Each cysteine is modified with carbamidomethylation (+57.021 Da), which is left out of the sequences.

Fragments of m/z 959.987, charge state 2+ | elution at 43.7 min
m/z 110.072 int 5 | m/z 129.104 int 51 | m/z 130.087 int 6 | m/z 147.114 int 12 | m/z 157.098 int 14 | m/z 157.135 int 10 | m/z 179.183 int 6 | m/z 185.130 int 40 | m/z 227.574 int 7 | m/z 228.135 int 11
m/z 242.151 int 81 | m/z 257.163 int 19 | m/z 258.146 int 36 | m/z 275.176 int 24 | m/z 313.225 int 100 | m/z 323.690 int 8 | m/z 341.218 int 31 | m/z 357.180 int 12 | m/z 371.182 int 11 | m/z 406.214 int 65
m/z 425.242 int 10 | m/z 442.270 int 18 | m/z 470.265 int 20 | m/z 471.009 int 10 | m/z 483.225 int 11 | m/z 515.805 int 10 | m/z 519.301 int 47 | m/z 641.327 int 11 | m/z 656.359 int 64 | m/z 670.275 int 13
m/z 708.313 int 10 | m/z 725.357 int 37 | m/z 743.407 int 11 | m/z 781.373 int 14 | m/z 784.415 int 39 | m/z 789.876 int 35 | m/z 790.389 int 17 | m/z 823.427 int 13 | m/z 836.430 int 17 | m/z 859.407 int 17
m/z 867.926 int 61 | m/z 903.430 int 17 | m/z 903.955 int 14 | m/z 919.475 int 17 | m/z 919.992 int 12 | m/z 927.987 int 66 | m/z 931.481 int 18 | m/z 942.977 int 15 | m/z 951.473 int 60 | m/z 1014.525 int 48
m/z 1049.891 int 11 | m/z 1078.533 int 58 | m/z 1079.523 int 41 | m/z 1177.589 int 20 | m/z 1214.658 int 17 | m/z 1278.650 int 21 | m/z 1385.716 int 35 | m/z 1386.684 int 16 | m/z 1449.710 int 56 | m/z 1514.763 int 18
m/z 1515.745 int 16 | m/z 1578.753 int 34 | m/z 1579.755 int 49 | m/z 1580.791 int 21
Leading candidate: LAGVEGNTVM(ox)FQHLMQK
Estimated probability: 0.99
PTMs: oxidation on M10
Elemental formula: C83H135N23O25S2
Theoretical neutral mass: 1917.9441 Da
Bond coverage: 15 of 16
Order not fixed by the main ion series: G6-N7
Identified fragments: 313.225 -> a4; 242.151 -> b3; 927.987 -> prec-CH4SO²⁺; 406.214 -> y3; 656.359 -> y5; 867.926 -> y15²⁺; 951.473 -> prec-NH3²⁺; 1078.533 -> y8; 1449.710 -> y12; 129.104 -> y1-H2O; 1579.755 -> y13 M+1; 1014.525 -> y8-CH4SO; 519.301 -> y4; 185.130 -> b2; 784.415 -> y6; 725.357 -> y12²⁺; 258.146 -> y2-NH3; 789.876 -> y13²⁺; 1385.716 -> y12-CH4SO; 1578.753 -> y13; 341.218 -> b4; 275.176 -> y2; 1580.791 -> b15-CH4SO; 1278.650 -> y10; 470.265 -> b5; 1177.589 -> y9; 257.163 -> y2-H2O; 931.481 -> y7; 442.270 -> a5; 859.407 -> y15-NH3²⁺; 903.430 -> y16²⁺; 781.373 -> y13-NH3²⁺; 157.098 -> internal GV; 823.427 -> b9-H2O; 147.114 -> y1; 357.180 -> internal AGVE; 228.135 -> internal AGV; 641.327 -> b7; 157.135 -> a2; 130.087 -> y1-NH3; 110.072 -> imm H

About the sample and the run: The biological material was derived from Homo sapiens. Digestion was done with trypsin. These are HCD spectra.